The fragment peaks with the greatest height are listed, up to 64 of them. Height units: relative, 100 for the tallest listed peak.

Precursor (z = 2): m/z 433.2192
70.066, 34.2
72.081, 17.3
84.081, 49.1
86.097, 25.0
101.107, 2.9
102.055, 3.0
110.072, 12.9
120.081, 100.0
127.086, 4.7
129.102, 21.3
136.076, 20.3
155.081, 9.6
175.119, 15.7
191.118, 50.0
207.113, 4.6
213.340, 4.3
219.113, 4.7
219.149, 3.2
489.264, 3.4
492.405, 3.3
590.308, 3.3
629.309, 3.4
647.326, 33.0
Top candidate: AFGTQWR
Certainty: 98%
Modified residues: none | Elemental formula: C40H56N12O10 | Monoisotopic mass: 864.4242 Da | Cleavages seen: 4 of 6
Annotated peaks: 120.08 -> Imm-F, 175.12 -> y1, 191.12 -> a2, 219.11 -> b2, 489.26 -> y3, 590.31 -> y4, 629.31 -> y5-H2O, 647.33 -> y5

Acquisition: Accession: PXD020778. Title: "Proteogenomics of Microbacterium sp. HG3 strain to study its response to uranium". The sample was prepared from Microbacterium sp. Sample details: strain: HG3. Cleaved with trypsin. The experiment used Q Exactive HF as its mass spectrometer.